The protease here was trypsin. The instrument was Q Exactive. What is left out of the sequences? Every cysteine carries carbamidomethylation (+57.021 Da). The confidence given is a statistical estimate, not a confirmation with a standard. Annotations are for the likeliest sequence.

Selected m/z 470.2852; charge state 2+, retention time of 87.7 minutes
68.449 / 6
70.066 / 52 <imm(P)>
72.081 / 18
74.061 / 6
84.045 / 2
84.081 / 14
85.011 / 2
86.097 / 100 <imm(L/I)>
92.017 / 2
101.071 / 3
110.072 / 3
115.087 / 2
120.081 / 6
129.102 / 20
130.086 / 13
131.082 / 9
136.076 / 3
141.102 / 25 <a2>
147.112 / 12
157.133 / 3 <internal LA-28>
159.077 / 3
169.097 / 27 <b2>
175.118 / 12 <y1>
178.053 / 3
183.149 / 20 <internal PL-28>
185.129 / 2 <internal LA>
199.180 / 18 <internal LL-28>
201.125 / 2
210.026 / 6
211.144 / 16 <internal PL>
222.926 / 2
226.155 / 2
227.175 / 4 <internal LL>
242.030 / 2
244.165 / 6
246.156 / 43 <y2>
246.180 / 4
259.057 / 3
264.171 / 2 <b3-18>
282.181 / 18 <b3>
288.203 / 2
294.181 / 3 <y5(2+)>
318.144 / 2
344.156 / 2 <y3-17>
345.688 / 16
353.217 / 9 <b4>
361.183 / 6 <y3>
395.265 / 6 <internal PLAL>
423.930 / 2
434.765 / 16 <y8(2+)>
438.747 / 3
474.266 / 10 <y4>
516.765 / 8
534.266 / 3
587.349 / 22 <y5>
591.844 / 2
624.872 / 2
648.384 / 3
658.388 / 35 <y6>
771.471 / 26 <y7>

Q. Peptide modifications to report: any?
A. No reportable modification.

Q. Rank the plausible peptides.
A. {"APLALLDAR": "confident"}

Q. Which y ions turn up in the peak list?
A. y1, y2, y3, y4, y5, y6, y7 and y8.

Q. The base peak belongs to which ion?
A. The signal at m/z 86.097 is annotated imm(L/I): the immonium ion of leucine or isoleucine.